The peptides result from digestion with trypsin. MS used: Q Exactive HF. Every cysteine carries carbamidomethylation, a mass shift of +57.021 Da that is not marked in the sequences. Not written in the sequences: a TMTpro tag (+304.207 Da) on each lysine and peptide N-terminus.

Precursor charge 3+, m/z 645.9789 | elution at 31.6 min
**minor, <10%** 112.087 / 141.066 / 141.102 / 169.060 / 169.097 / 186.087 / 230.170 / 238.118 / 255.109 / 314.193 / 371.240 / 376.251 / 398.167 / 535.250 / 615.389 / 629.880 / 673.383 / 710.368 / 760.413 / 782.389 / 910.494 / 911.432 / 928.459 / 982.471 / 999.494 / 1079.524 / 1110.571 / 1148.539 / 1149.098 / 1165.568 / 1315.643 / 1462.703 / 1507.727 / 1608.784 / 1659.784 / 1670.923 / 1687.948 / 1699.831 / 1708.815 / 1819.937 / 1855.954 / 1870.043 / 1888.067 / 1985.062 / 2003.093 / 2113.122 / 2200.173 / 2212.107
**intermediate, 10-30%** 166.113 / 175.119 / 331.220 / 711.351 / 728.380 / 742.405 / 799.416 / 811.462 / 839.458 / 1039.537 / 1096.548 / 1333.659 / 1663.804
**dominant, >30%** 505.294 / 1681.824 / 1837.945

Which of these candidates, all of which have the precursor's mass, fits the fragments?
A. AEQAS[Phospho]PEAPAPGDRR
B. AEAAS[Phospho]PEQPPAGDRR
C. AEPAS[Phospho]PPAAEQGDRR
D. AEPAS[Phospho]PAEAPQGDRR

Answer: D, AEPAS[Phospho]PAEAPQGDRR. Compare the matched b and y ions: 6 for A, 6 for B, 8 for C and 11 for D.

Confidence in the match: high
Fragment annotation:
112.087 → Imm-R-NH3
141.102 → PA-CO internal
166.113 → y2++
169.097 → PA internal
175.119 → y1
186.087 → QG internal
314.193 → y2-NH3
331.220 → y2
376.251 → b1
398.167 → PQGD internal
505.294 → b2
673.383 → b4
710.368 → y6-H2O
711.351 → y6-NH3
728.380 → y6
742.405 → b5-H3PO4
782.389 → y7-NH3
799.416 → y7
839.458 → b6-H3PO4
910.494 → b7-H3PO4
911.432 → y8-NH3
928.459 → y8
982.471 → y9-NH3
999.494 → y9
1039.537 → b8-H3PO4
1079.524 → y10-NH3
1096.548 → y10
1110.571 → b9-H3PO4
1165.568 → y11-H3PO4
1333.659 → y13-H3PO4
1462.703 → y14-H3PO4
1507.727 → b13-H3PO4